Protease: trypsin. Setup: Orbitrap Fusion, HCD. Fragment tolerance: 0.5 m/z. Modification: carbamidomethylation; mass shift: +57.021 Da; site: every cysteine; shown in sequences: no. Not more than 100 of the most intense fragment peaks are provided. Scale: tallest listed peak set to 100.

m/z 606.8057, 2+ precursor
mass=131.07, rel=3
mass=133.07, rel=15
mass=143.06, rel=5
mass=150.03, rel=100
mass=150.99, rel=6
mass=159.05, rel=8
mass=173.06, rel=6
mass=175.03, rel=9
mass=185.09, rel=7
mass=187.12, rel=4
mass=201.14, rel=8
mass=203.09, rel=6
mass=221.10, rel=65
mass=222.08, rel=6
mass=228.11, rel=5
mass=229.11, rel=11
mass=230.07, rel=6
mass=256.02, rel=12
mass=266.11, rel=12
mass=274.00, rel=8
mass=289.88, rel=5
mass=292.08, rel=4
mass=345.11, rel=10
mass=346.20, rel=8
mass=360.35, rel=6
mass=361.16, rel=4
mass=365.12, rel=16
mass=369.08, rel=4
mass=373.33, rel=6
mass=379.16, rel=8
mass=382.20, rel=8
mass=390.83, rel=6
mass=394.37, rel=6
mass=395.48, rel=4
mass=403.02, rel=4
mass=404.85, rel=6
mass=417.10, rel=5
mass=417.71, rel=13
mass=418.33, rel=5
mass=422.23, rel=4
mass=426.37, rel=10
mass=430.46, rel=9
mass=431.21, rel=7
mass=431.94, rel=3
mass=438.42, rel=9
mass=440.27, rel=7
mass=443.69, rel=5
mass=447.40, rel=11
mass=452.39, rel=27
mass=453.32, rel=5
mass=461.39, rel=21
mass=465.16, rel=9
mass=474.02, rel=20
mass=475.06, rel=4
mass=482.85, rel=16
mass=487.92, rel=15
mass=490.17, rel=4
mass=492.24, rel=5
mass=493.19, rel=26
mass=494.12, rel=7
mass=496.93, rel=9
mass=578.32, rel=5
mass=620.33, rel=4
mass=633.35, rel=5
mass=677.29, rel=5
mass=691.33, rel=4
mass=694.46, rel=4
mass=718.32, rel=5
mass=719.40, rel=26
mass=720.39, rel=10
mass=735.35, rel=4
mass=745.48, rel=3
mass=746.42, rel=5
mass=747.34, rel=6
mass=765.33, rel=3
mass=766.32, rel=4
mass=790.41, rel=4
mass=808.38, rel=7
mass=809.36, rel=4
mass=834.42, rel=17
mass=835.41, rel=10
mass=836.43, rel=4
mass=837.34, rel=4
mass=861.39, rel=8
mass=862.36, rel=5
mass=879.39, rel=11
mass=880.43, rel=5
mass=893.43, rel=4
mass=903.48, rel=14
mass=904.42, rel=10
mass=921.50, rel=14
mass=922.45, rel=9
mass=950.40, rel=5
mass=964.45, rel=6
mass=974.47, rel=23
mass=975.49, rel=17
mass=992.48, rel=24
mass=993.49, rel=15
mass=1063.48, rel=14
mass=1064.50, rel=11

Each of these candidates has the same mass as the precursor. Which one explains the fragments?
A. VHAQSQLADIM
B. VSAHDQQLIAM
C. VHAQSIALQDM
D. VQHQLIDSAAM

Chosen: D (VQHQLIDSAAM).

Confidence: 99%
Fragment matches:
ion	m/z
y1	150.03
y2-H2O	203.09
y2	221.10
b2	228.11
y3	292.08
b3	365.12
y4	379.16
b7²⁺	417.71
b8²⁺	461.39
a4	465.16
b4	493.19
b9²⁺	496.93
a5	578.32
b6	719.40
b7	834.42
b7+i	835.41
a8	893.43
b8-H2O	903.48
b8	921.50
b8+i	922.45
a9	964.45
b9-H2O	974.47
b9	992.48
b9+i	993.49
b10	1063.48
b10+i	1064.50